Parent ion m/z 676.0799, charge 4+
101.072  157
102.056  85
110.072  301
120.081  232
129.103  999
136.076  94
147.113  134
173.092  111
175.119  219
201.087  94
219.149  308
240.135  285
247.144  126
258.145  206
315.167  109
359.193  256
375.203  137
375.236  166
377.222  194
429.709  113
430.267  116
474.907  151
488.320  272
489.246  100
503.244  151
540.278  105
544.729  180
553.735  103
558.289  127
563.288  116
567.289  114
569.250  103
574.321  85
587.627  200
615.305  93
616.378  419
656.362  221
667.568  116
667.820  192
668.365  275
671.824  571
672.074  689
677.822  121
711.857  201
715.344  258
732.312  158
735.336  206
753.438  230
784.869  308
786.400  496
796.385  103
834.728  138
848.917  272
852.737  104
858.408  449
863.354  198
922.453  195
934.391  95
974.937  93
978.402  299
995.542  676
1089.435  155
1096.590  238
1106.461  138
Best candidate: KADKDYHFKVDNDENEHQLSLR
Certainty: secure, 99%
Could also be: none
Molecular formula: C116H177N35O40 | Calculated monoisotopic mass: 2700.2892 Da | Precursor error: +0.5 ppm | Backbone bonds with an ion: 14 of 21 | Protein match: Nucleophosmin (NPM1, P06748) | Location: 24-45 | Species: Homo sapiens | Precursor neutral mass: 2700.290 Da
Annotation: y(1) 175.119, y(3) 375.236, y(4) 488.320, y(5) 616.378, y(6) 753.438, y(6)++ 377.222, y(9)++ 563.288, y(11)++ 677.822, y(12)++ 735.336, y(13)++ 784.869, y(14)++ 848.917, y(15)++ 922.453, y(15)+++ 615.305, y(17)+++ 715.344, y(19)+++ 796.385, y(20)+++ 834.728, b(3) 315.167, b(5) 558.289, b(7) 858.408, b(7)++ 429.709, b(8)++ 503.244, b(9)++ 567.289, b(16)++ 974.937, b(5)-H2O 540.278, prec-NH3++++ 671.824, Imm-Q 101.072, Imm-E 102.056, Imm-H 110.072, Imm-F 120.081, Imm-Y 136.076, prec-NH3++++ 13C 672.074

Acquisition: The sample analysed here came from Homo sapiens. Recorded for this sample: material: bladder tissue; method: LC-MS/MS, Q Exactive HF. Fragmentation mode: HCD.